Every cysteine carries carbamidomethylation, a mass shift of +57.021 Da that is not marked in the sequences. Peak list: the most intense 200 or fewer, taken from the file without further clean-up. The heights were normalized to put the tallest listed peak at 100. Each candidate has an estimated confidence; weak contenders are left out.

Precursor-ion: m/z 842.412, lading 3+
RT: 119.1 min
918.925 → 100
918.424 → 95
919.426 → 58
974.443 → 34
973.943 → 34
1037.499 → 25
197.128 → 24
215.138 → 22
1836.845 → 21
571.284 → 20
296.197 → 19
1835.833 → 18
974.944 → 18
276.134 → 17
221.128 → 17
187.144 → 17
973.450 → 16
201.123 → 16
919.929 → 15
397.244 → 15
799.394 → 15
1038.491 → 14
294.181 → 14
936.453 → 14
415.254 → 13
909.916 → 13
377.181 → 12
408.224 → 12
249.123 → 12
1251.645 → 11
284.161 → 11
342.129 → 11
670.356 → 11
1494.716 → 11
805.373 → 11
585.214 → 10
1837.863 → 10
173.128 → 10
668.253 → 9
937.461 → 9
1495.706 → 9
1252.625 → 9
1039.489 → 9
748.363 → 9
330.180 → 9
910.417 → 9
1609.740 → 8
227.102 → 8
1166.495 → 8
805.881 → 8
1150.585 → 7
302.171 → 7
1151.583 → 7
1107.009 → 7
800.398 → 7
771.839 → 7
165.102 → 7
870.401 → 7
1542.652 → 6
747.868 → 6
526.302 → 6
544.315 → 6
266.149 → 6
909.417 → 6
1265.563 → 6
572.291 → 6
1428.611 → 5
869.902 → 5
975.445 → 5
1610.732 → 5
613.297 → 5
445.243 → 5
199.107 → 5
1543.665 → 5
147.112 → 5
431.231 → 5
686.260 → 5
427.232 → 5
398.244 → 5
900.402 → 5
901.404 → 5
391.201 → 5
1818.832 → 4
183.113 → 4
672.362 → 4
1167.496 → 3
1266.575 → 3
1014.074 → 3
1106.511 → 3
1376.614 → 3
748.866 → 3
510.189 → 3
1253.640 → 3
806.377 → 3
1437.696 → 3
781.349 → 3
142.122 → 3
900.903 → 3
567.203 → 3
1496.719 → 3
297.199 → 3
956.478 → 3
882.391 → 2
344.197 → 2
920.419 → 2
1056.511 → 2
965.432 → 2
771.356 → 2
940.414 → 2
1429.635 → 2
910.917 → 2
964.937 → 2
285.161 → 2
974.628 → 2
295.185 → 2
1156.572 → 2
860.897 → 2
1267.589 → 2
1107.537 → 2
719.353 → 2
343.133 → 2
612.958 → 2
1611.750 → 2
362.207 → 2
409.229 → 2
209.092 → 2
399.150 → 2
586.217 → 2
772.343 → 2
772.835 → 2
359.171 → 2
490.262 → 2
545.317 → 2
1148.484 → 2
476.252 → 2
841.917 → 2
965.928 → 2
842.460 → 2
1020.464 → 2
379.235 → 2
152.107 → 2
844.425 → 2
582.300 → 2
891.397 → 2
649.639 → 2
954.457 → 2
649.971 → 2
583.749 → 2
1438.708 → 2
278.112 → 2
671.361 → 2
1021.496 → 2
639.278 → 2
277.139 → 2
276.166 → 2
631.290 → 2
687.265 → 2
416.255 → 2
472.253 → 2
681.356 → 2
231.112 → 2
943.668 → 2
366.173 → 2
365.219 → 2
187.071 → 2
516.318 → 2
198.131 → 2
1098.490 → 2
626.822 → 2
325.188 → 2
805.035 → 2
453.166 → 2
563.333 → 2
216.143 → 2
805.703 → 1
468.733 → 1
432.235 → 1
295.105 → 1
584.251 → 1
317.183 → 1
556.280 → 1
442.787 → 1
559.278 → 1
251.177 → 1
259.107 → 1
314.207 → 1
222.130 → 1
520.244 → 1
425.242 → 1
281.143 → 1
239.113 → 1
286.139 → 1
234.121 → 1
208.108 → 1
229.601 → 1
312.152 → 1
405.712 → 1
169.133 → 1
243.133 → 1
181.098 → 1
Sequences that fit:
* LTVTFQPEN[Deamidated]GGETITHEVYNFK - 99%
Modified residues: deamidation on N9
Molecular formula: C114H169N27O38
Calculated mass: 2524.2122 Da
Intensity explained: 77%
Cleavages seen: 18 of 21
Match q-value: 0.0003
Peaks accounted for:
147.112,y1+
173.128,internal-TV-CO
183.113,internal-TV-H2O
187.071,internal-GE
187.144,a2+
197.128,b2-H2O+
198.131,b2-H2O+ iso1
199.107,internal-PE-CO
201.123,internal-TV
209.092,internal-PE-H2O
215.138,b2+
216.143,b2+ iso1
221.128,internal-TF-CO
222.130,internal-TF-CO iso1
227.102,internal-PE
231.112,internal-TF-H2O
239.113,internal-TH
249.123,internal-TF
276.134,internal-FQ
277.139,internal-FQ iso1
278.112,internal-YN
284.161,internal-TVT-H2O
285.161,internal-TVT-H2O iso1
294.181,y2+
295.185,y2+ iso1
296.197,b3-H2O+
297.199,b3-H2O+ iso1
302.171,internal-TVT
314.207,b3+
342.129,internal-PEN[Deamidated]
343.133,internal-PEN[Deamidated] iso1
359.171,internal-TFQ-H2O
366.173,internal-HEV
377.181,internal-TFQ
391.201,y3-NH3+
397.244,b4-H2O+
398.244,b4-H2O+ iso1
399.150,internal-PEN[Deamidated]G
408.224,y3+
409.229,y3+ iso1
415.254,b4+
416.255,b4+ iso1
468.733,y7++
476.252,internal-VTFQ
544.315,b5-H2O+
545.317,b5-H2O+ iso1
571.284,y4+
572.291,y4+ iso1
585.214,internal-PEN[Deamidated]GGE
586.217,internal-PEN[Deamidated]GGE iso1
670.356,y5+
671.361,y5+ iso1
672.362,b6-H2O+
719.353,y12++
747.868,y13++
748.363,y13++ iso1
748.866,y13++ iso2
799.394,y6+
800.398,y6+ iso1
805.373,y14++
805.881,y14++ iso1
806.377,y14++ iso2
860.897,y15-H2O++
869.902,y15++
870.401,y15++ iso1
909.417,y16-H2O++
909.916,y16-NH3++
910.417,y16-NH3++ iso1
910.917,y16-NH3++ iso2
918.424,y16++
918.925,y16++ iso1
919.426,y16++ iso2
919.929,y16++ iso3
936.453,y7+
937.461,y7+ iso1
973.450,y17-H2O++
973.943,y17-NH3++
974.443,y17-NH3++ iso1
974.944,y17-NH3++ iso2
975.445,y17-NH3++ iso3
1020.464,y8-NH3+
1037.499,y8+
1106.511,y19++
1107.009,y19++ iso1
1150.585,y9+
1151.583,y9+ iso1
1251.645,y10+
1437.696,y12+
1438.708,y12+ iso1
1494.716,y13+
1609.740,y14+
1610.732,y14+ iso1
1818.832,y16-NH3+
1835.833,y16+
1836.845,y16+ iso1
1837.863,y16+ iso2

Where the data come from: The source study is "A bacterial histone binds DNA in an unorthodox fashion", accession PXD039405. Enzyme: trypsin. Tandem mass spectra were obtained by HCD.